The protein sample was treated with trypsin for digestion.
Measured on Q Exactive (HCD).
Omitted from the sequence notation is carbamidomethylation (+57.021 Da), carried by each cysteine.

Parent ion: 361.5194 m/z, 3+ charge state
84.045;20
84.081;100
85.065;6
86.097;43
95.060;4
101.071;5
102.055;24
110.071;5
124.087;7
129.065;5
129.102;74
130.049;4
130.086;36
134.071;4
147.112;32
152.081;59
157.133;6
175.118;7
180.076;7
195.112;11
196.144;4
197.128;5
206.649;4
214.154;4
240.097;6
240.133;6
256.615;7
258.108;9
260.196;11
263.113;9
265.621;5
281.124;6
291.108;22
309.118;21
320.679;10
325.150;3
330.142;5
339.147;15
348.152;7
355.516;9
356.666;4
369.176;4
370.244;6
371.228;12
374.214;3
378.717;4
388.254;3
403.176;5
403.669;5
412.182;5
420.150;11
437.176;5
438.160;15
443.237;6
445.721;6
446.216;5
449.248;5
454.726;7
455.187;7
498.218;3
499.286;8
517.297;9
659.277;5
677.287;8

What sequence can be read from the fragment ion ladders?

The precursor sits at m/z 361.5194 with charge 3+, so the neutral mass is 1081.536 Da.

With water plus a proton (19.018) as the starting point, the y ladder from the C-terminus reads:
y1 147.112: +128.094 = K
y2 260.196: +113.084 = L/I
y3 388.254: +128.058 = Q
y4 517.297: +129.043 = E
Difference between MH+ and the last y ion: 565.25 = residues left unassigned

b ions in order from the N-terminus, measured from a proton (1.007):
b1 180.076: +179.069 = H with the terminal +42.01
b2 309.118: +129.042 = E
b3 438.160: +129.042 = E

Between the cleavages of b 438.160 and y 517.297, by the precursor mass: 128.09 = K

Matched to [Acetyl]-HEEKEQIK, 1081.540 Da calc. The steps do not tell L from I, so the letters chosen there are not shown by the ladders.

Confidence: strong, 90%
Peak identities:
immonium E-H2O: 84.05
immonium K-NH3: 84.08
immonium L/I: 86.10
immonium Q: 101.07
immonium E: 102.06
immonium H: 110.07
y1-H2O: 129.10
y1-NH3: 130.09
y1: 147.11
a1: 152.08
b1: 180.08
EQ-H2O internal: 240.10
EQ internal: 258.11
y2: 260.20
a2: 281.12
b2-H2O: 291.11
b2: 309.12
b5-H2O 2+: 339.15
b5 2+: 348.15
p-H2O 3+: 355.52
y3-H2O: 370.24
y3-NH3: 371.23
y6-H2O 2+: 378.72
y3: 388.25
b6-H2O 2+: 403.18
b6-NH3 2+: 403.67
b6 2+: 412.18
b3-H2O: 420.15
b3: 438.16
y7-H2O 2+: 443.24
y4-H2O: 499.29
y4: 517.30
b5-H2O: 677.29